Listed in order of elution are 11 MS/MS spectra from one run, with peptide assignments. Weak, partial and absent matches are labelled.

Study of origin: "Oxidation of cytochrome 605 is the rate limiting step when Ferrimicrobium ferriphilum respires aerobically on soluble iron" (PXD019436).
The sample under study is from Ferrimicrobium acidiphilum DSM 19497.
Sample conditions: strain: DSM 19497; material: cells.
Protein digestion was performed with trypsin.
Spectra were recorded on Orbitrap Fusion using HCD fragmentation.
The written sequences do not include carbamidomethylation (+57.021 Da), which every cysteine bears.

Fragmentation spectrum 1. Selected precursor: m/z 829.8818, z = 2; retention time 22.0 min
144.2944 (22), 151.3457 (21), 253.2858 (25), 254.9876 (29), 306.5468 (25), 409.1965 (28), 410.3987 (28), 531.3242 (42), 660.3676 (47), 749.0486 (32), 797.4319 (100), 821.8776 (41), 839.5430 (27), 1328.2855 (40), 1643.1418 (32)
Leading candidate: SGNSCENIHEGSVIR
Estimated confidence: 0.60
Other candidates: something unlisted (0.40)
Observed mass: 1657.749 Da
Assignments: y(5) (531.32), y(6) (660.37), y(7) (797.43)

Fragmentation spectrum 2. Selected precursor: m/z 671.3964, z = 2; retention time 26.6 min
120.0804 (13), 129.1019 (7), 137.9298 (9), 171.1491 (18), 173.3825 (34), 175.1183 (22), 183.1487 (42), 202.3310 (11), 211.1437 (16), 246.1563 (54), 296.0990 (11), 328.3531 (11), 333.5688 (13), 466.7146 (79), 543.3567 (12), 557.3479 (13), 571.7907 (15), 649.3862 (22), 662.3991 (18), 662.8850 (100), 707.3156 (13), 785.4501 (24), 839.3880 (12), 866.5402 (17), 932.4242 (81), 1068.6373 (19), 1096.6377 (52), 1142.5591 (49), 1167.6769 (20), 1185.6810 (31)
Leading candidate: RSTLVPLVTEAR
Estimated confidence: 0.90
Other candidates: n/a
Mods: none; Theoretical neutral mass: 1340.7776 Da; Observed mass: 1340.778 Da
Assignments: y(1) (175.12), int PL-28 (183.15), int PL (211.14), y(2) (246.16), b(5) (557.35), precursor-18(2+) (662.40), precursor-17(2+) (662.89), y(7) (785.45), b(8) (866.54), a(10) (1068.64), b(10) (1096.64), b(11) (1167.68), y(11) (1185.68)

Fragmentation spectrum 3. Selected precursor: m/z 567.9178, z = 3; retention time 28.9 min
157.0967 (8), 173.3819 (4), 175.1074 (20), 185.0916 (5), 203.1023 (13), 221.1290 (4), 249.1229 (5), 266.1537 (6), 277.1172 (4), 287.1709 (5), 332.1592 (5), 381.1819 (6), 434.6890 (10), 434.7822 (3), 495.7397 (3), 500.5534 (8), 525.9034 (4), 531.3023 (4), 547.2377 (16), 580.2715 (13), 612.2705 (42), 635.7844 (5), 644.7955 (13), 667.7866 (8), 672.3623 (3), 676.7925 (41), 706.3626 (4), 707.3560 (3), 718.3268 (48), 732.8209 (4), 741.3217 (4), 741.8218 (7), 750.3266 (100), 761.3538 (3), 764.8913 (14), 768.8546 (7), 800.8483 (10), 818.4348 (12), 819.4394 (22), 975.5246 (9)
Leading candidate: TTFESM(ox)LDDDARER
Estimated confidence: 0.90
Other candidates: n/a
Mods: oxidation on M6; Theoretical neutral mass: 1700.7312 Da; Observed mass: 1700.732 Da
Assignments: a(2) (175.11), b(2)-18 (185.09), b(2) (203.10), int TF-28 (221.13), int TF (249.12), y(4)(2+) (266.15), int FE (277.12), b(3)-18 (332.16), y(6)(2+) (381.18), y(12)(3+) (500.55), y(4) (531.30), y(10)-64(2+) (580.27), y(10)(2+) (612.27), y(11)-64(2+) (644.80), y(11)-18(2+) (667.79), y(11)(2+) (676.79), y(12)-64(2+) (718.33), y(12)-18(2+) (741.32), y(12)-18(2+)+i (741.82), y(12)(2+) (750.33), y(6) (761.35), y(13)-64(2+) (768.85), y(13)(2+) (800.85)

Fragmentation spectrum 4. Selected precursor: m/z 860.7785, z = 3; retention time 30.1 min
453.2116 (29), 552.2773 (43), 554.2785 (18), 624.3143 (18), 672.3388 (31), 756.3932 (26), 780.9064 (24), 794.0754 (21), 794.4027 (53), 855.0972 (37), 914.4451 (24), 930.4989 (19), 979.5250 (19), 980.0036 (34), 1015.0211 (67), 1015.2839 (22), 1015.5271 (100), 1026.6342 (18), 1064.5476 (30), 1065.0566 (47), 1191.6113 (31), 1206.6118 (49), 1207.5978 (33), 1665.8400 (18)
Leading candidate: TVDHVAIQPYLHGQINAVQAYDK
Estimated confidence: 0.90
Other candidates: n/a
Mods: none; Theoretical neutral mass: 2579.3132 Da; Observed mass: 2579.314 Da
Assignments: b(4) (453.21), b(5) (552.28), b(10)-17(2+) (554.28), y(12)(2+) (672.34), y(21)(3+) (794.08), y(7) (794.40), precursor-17(3+) (855.10), y(16)-17(2+) (914.45), y(17)(2+) (979.53), y(18)(2+) (1015.02), y(18)(2+)+i (1015.53), y(19)(2+) (1064.55), y(19)(2+)+i (1065.06), y(11) (1206.61)

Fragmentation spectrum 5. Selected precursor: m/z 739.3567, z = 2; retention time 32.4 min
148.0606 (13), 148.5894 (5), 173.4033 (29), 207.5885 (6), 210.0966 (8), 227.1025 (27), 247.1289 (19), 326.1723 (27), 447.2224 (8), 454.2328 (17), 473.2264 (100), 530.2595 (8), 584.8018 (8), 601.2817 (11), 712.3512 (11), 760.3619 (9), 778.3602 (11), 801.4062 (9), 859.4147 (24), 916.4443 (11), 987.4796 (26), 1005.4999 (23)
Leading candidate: FVETAETVGAPEVE
Estimated confidence: 0.90
Other candidates: n/a
Mods: none; Theoretical neutral mass: 1476.6984 Da; Observed mass: 1476.699 Da
Assignments: y(1) (148.06), int PE (227.10), y(2) (247.13), int PEV (326.17), y(4) (473.23), b(5)-18 (530.26), y(6) (601.28), b(7)-18 (760.36), b(7) (778.36), y(8) (801.41), b(8)-18 (859.41), b(9)-18 (916.44), b(10)-18 (987.48), b(10) (1005.50)

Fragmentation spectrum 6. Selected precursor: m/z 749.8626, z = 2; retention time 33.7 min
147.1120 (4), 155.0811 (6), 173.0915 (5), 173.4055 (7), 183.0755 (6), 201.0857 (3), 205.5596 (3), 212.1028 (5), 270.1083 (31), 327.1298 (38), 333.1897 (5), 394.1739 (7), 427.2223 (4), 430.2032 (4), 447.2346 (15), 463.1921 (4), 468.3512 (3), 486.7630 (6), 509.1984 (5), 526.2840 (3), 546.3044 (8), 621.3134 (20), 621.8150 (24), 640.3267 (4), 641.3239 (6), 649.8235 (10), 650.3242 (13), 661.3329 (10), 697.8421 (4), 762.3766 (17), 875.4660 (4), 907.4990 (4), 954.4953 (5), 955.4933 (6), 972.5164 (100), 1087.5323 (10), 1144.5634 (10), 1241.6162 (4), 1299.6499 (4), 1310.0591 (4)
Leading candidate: EAGPGDPLTDVNWK
Estimated confidence: 0.99
Other candidates: n/a
Mods: none; Theoretical neutral mass: 1497.7100 Da; Observed mass: 1497.711 Da
Assignments: y(1) (147.11), int GP (155.08), a(2) (173.09), b(2)-18 (183.08), b(2) (201.09), int GPG (212.10), int PGD (270.11), int GPGD (327.13), y(2) (333.19), b(5)-18 (394.17), int DPLT (427.22), y(3)-17 (430.20), y(3) (447.23), y(8)(2+) (486.76), b(6)-18 (509.20), int PLTDV (526.28), y(4) (546.30), y(11)(2+) (621.31), y(11)(2+)+i (621.82), int PLTDVN (640.33), y(12)(2+) (649.82), y(12)(2+)+i (650.32), y(5) (661.33), y(6) (762.38), y(7) (875.47), y(8)-18 (954.50), y(8)-17 (955.49), y(8) (972.52), y(9) (1087.53), y(10) (1144.56), y(11) (1241.62)

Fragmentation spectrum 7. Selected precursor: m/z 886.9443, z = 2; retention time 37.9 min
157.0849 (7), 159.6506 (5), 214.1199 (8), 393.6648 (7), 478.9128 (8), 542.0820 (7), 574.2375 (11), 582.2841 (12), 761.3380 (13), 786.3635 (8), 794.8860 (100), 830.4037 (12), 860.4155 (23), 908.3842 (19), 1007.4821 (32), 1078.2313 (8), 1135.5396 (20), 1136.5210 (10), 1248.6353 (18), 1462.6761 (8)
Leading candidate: LAPDQLQFVIDDAGDR
Estimated confidence: 0.90
Other candidates: n/a
Mods: none; Theoretical neutral mass: 1771.8741 Da; Observed mass: 1771.874 Da
Assignments: y(7) (761.34), y(14)(2+) (794.89), y(15)(2+) (830.40), y(8) (860.42), y(9) (1007.48), y(10) (1135.54), y(11) (1248.64)

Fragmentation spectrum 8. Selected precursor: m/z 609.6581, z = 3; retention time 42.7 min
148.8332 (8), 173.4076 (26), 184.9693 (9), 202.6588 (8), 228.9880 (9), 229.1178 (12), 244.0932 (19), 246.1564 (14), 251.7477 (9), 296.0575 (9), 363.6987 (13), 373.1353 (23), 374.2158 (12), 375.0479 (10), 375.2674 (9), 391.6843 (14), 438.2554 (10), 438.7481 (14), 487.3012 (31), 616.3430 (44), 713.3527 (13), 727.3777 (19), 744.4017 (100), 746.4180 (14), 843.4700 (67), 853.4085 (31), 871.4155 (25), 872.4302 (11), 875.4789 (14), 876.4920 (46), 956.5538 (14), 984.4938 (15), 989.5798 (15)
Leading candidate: DQEVQLSAIVQELQAR
Estimated confidence: 0.99
Other candidates: n/a
Mods: none; Theoretical neutral mass: 1825.9534 Da; Observed mass: 1825.952 Da
Assignments: int EV (229.12), b(2) (244.09), y(2) (246.16), y(6)-18(2+) (363.70), b(3) (373.14), y(3) (374.22), y(4) (487.30), y(5) (616.34), b(6) (713.35), y(6)-17 (727.38), y(6) (744.40), y(7) (843.47), b(8)-18 (853.41), b(8) (871.42), y(8) (956.55), b(9) (984.49)

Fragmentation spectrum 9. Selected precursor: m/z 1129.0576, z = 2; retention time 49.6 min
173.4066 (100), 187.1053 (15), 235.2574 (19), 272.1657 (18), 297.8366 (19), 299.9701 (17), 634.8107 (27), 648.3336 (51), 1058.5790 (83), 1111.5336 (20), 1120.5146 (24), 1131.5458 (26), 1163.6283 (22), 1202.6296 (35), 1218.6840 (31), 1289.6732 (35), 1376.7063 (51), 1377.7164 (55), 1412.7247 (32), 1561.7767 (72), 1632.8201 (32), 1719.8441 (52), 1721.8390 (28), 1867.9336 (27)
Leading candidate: GGYLFSAGQSSGSPSLISSTTPR
Estimated confidence: 0.90
Other candidates: n/a
Mods: none; Theoretical neutral mass: 2256.1022 Da; Observed mass: 2256.101 Da
Assignments: y(6) (648.33), y(10) (1058.58), y(12) (1202.63), y(13) (1289.67), y(14) (1376.71), y(14)+i (1377.72), y(16) (1561.78), y(17) (1632.82), y(18) (1719.84)

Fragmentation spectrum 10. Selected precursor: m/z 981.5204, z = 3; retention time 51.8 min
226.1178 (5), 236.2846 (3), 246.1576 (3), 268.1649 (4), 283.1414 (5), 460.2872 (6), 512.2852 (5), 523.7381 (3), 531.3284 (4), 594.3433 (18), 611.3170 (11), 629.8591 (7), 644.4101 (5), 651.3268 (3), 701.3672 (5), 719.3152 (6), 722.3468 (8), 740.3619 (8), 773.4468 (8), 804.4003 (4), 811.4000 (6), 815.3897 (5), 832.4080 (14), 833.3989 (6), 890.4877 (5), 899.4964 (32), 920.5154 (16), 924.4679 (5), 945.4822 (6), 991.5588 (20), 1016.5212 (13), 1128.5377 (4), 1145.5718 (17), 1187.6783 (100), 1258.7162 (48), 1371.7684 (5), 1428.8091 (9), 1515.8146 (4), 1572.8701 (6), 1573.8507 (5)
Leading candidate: MITNCVILAEPQGSGIAPVAFELATLAR
Estimated confidence: 0.99
Other candidates: n/a
Mods: only the fixed ones; Theoretical neutral mass: 2941.5405 Da; Observed mass: 2941.539 Da
Assignments: int PQ (226.12), y(2) (246.16), int APV (268.16), int PQG (283.14), y(4) (460.29), y(5) (531.33), y(11)(2+) (594.34), y(12)(2+) (629.86), y(6) (644.41), b(6) (719.32), y(7) (773.45), b(7)-17 (815.39), b(7) (832.41), y(18)-18(2+) (890.49), y(18)(2+) (899.50), y(8) (920.52), b(8) (945.48), y(9) (991.56), b(9) (1016.52), b(10)-17 (1128.54), b(10) (1145.57), y(11) (1187.68), y(12) (1258.72), y(14) (1428.81), y(16) (1572.87)

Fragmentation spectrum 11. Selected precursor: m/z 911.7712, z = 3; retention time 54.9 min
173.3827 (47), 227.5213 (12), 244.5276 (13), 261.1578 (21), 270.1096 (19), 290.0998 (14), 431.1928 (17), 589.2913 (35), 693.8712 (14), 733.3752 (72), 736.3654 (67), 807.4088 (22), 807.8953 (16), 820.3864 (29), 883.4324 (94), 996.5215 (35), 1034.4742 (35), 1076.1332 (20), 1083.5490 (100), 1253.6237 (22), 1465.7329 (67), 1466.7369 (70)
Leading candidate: SSDFAQALDVSFPDGISLFFDNVGGK
Estimated confidence: 0.90
Other candidates: n/a
Mods: none; Theoretical neutral mass: 2732.2970 Da; Observed mass: 2732.292 Da
Assignments: y(3) (261.16), int PDG (270.11), b(3) (290.10), y(6) (589.29), y(14)(2+) (733.38), y(7) (736.37), b(8) (820.39), y(8) (883.43), y(9) (996.52), b(10) (1034.47), y(10) (1083.55), y(14) (1465.73), y(14)+i (1466.74)